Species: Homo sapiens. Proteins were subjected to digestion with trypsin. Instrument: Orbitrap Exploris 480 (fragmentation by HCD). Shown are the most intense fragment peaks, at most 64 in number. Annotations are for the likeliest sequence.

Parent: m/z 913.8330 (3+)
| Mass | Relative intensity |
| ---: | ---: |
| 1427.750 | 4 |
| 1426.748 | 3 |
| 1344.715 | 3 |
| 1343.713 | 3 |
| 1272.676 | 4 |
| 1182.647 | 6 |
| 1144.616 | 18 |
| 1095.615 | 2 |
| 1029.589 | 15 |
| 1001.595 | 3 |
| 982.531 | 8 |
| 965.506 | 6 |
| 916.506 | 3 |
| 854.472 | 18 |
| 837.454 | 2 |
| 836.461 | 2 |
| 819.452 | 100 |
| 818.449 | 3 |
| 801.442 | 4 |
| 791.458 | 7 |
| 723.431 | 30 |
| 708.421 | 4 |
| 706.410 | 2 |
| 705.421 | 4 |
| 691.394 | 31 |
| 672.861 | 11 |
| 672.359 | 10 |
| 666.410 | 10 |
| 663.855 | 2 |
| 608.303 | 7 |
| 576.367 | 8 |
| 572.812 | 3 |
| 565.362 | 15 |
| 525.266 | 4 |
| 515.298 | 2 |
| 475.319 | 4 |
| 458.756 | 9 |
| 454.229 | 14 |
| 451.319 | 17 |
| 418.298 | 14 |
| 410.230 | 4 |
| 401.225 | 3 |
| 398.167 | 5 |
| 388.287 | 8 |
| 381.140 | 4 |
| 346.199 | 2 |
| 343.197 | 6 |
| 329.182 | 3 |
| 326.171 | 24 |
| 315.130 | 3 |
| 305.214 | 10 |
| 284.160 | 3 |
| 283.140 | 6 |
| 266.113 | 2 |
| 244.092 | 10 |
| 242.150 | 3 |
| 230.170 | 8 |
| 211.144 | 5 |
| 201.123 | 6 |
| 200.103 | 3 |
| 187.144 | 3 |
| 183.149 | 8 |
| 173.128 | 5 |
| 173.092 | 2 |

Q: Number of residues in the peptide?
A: Residue count: 20.

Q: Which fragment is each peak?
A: 451.32 -> y_1 +K[+304.2071]; 565.36 -> y_2 +N; 666.41 -> y_3 +T; 723.43 -> y_4 +G; 854.47 -> y_5 +M; 982.53 -> y_6 +Q; 1095.62 -> y_7 +L; 1182.65 -> y_8 +S; 418.30 -> b_1 +[+304.2071]-L; 475.32 -> b_2 +G; 576.37 -> b_3 +T; 691.39 -> b_4 +D; 819.45 -> b_5 +Q; 916.51 -> b_6 +P; 1029.59 -> b_7 +L; 1144.62 -> b_8 +D; 1272.68 -> b_9 +Q; 1343.71 -> b_10 +A; 705.42 -> y_4-H2O; 706.41 -> y_4-NH3; 836.46 -> y_5-H2O; 965.51 -> y_6-NH3; 801.44 -> b_5-H2O; 1426.75 -> b_11-H2O; 791.46 -> a_5; 1001.60 -> a_7; 173.09 -> internal AT; 173.13 -> internal IS-CO; 183.15 -> internal PL-CO; 200.10 -> internal QA; 201.12 -> internal IS; 211.14 -> internal PL; 242.15 -> internal LQ; 244.09 -> internal DQ; 315.13 -> internal DQA; 326.17 -> internal PLD; 329.18 -> internal SLQ; 454.23 -> internal DQPL; 525.27 -> internal PLDQA; 305.21 -> intact tag; 1344.72 -> b_10 M+1; 1427.75 -> b_11-H2O M+1

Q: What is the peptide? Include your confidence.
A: [+304.2071]-LGTDQPLDQATISLQMGTNK[+304.2071]
Confidence: high, 99%
Other possibilities: nothing close